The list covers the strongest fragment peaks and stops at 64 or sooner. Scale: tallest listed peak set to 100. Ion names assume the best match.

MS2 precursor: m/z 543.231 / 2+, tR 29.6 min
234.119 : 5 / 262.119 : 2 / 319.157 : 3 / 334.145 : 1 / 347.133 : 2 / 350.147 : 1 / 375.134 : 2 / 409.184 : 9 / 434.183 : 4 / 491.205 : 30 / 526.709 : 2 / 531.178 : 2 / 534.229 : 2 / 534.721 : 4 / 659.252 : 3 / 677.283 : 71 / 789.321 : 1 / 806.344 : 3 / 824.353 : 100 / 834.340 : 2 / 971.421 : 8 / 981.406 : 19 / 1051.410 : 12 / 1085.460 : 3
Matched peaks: 234.119 a2 | 262.119 b2 | 319.157 y3 | 409.184 b3 | 434.183 y4 | 491.205 y5 | 534.229 p-18^2 | 534.721 p-17^2 | 677.283 y6 | 806.344 y7-18 | 824.353 y7 | 971.421 y8 | 1085.460 p
Best candidate: NFFWGDGDK
Assignment confidence: almost certain, 99%
Chemical formula: C51H64N12O15 | Cleavages seen: 6 of 8 | Source protein: Cytochrome c oxidase subunit (PDIGIT_LOCUS8913, A0A9W4XWD4) | Protein positions: 193-201 | Residues the ladder does not order: G7-K9

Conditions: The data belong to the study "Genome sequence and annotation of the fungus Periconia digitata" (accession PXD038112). Sample origin: Periconia digitata. Conditions of this sample: strain: Y3 (CNCM I-4278); material: mycelium. Digest: trypsin. Measured on timsTOF Pro.